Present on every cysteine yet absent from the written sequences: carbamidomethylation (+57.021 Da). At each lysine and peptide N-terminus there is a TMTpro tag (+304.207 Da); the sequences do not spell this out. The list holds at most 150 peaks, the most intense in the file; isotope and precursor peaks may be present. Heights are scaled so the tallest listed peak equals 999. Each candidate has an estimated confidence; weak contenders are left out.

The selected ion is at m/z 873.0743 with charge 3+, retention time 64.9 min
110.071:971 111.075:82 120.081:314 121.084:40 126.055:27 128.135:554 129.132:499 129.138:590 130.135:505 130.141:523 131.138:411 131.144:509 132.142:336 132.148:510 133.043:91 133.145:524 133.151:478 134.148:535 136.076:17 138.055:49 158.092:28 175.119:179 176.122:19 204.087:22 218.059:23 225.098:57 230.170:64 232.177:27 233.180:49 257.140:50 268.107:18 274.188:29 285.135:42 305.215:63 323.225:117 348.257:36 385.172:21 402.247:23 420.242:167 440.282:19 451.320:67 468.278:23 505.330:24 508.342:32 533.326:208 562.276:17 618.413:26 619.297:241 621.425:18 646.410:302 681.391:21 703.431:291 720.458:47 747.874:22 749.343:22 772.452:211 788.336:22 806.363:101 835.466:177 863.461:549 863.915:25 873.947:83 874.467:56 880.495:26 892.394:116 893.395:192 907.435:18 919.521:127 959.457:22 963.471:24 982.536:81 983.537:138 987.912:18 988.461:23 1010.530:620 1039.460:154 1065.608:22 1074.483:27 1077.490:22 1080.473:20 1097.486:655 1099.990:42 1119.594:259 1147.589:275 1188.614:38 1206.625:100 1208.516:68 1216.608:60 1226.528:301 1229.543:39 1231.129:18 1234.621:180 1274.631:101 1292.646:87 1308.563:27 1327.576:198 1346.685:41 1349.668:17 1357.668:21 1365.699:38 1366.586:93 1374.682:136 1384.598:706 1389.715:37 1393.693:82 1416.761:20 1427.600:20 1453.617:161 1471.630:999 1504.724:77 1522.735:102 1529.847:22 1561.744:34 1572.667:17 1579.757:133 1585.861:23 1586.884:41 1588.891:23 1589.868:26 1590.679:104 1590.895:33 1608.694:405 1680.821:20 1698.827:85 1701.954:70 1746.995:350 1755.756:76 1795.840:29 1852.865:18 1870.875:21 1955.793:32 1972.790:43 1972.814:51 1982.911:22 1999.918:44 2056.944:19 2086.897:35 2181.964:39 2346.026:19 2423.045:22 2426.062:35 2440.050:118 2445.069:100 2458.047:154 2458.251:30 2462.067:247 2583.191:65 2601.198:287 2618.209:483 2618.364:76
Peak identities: y1 +R 175.119, y2 +V 274.188, y3 +Q 402.247, y4 +C 562.276, y5 +G 619.297, y8 +SGE 892.394, y9 +F 1039.460, b1 +D 420.242, b2 +L 533.326, b3 +L 646.410, b4 +G 703.431, b5 +C 863.461, b6 +F 1010.530, b7 +H 1147.589, b8 +S 1234.621, y1-NH3 158.092, y7-NH3 788.336, y12-H2O 1308.563, b8-H2O 1216.608, b10-H2O 1374.682, b20-NH3 2426.062, a2 505.330, a3 618.413, a5 835.466, a6 982.536, a7 1119.594, a8 1206.625, Imm-H 110.071, Imm-F 120.081, Imm-C(cam) 133.043, whole tag 305.215, reporter ion 128.135, reporter ion 129.132, reporter ion 129.138, reporter ion 130.135, reporter ion 130.141, reporter ion 131.138, reporter ion 131.144, reporter ion 132.142, reporter ion 132.148, reporter ion 133.145, reporter ion 133.151, reporter ion 134.148, Imm-H isotope 111.075, Imm-F isotope 121.084, y1 isotope 176.122
Top candidate: DLLGCFHSGTEGFSGEGCQVR (prob. 99%)
Chemical formula: C104[13C]7H170N30[15N]2O37S2 | Theoretical neutral mass: 2616.2022 Da | Bonds covered: 15 of 20 | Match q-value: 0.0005

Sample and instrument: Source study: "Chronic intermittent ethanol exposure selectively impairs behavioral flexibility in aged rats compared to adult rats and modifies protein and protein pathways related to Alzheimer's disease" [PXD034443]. The sample under study is from Rattus norvegicus. Conditions of this sample: material: hippocampus; time: aged (70 weeks old at start); tmt mix: ethanol gavage and water gavage rats; fraction: 1. Digestion of the proteins employed trypsin. Instrument | Q Exactive HF.